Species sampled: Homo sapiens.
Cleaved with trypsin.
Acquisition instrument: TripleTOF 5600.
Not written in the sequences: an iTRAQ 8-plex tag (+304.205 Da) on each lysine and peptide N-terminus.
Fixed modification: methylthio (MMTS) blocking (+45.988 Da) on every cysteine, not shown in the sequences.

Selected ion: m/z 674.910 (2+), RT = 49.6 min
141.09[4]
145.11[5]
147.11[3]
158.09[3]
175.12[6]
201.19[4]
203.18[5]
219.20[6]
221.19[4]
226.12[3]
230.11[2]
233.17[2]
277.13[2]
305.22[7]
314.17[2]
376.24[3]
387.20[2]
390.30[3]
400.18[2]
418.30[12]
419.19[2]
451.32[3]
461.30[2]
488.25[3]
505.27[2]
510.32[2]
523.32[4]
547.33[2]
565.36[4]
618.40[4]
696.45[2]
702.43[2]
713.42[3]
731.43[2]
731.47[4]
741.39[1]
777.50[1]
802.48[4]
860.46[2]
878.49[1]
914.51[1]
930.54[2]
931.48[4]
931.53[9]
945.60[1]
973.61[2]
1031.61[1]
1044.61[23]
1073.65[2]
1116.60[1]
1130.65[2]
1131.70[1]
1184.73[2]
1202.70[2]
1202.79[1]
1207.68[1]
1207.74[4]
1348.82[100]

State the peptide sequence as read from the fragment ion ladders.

Charge 2+ and m/z 674.910 put the neutral mass of the precursor at 1347.805 Da.

Starting from water plus a proton (19.018), the y series reads from the C-terminus:
y1 175.12: +156.10 = R
y 505.27: +330.15 = an unread stretch
y 731.43: +226.16 = maybe L/I + L/I
y 802.48: +71.05 = A
y 931.53: +129.05 = E
Gap from the last y ion to MH+: 417.28 = L/I with the terminal +304.21

b ions in order from the N-terminus, measured from a proton (1.007):
b1 418.30: +417.29 = L/I with the terminal +304.21
b2 547.33: +129.03 = E
b 1073.65: +526.32 = an unread stretch
Last b ion to MH+ minus water: 257.15 = a gap, perhaps R + T

Joining the ladders at b 1073.65 and y 505.27: 229.10 = a gap, perhaps Q + T
Joining the ladders at b 1073.65 and y 175.12: 101.05 = T

These steps get as far as LEA<gap 226.16><gap 229.10>TR, leaving the gaps open. Each L may be isoleucine.

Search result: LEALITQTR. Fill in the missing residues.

226.16: LI, 226.168 by calculation
229.10: TQ, 229.106 by calculation
Peptide mass: 1347.803 Da (calculated).

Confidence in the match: firm, 99%
Matched peaks: y1-NH3 = 158.09, y1 = 175.12, y3-NH3 = 387.20, a1 = 390.30, b1 = 418.30, y4-NH3 = 488.25, y4 = 505.27, b2 = 547.33, y6-H2O = 713.42, y6 = 731.43, b4 = 731.47, y7 = 802.48, y8-NH3 = 914.51, y8 = 931.53, b6 = 945.60, b7 = 1073.65, parent = 1348.82